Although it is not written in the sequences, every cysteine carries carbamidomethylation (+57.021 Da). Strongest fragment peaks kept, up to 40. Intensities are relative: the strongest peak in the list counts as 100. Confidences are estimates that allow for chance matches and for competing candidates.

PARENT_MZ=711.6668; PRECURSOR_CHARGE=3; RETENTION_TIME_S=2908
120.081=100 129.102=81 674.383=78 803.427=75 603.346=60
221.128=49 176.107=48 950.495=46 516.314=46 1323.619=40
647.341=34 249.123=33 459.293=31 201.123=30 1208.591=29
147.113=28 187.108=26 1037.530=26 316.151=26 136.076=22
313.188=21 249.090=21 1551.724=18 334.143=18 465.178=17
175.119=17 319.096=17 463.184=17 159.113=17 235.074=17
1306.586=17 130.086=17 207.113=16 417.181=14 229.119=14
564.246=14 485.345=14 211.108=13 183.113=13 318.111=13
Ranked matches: {"FTM[Oxidation]SVEVDGNSFEASGPSKK": 0.99}
Mass error: +2.5 ppm
Explained intensity: 83%
Protein: Interleukin enhancer-binding factor 3 (ILF3, Q12906)
Protein's organism: Homo sapiens
Measured neutral mass: 2131.979 Da
Stretches of unproven order: F1-T2, M3-V5, E6-V7, G9-N10, P17-K19
Fragment matches: 147.113 is y1, 459.293 is y4, 516.314 is y5, 603.346 is y6, 674.383 is y7, 803.427 is y8, 950.495 is y9, 1037.530 is y10, 1208.591 is y12, 1323.619 is y13, 1551.724 is y15, 249.123 is b2, 129.102 is y1-H2O, 130.086 is y1-NH3, 1306.586 is y13-NH3, 465.178 is b4-H2O, 564.246 is b5-H2O, 221.128 is a2, 159.113 is internal SV-CO, 187.108 is internal SV, 201.123 is internal VE-CO, 211.108 is internal VE-H2O, 229.119 is internal VE, 235.074 is internal M[Oxidation]S, 249.090 is internal TM[Oxidation], 313.188 is internal PSK, 316.151 is internal SVE, 334.143 is internal M[Oxidation]SV, 463.184 is internal M[Oxidation]SVE, 120.081 is F immonium

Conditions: Species: Homo sapiens. Precursor fragmentation: HCD.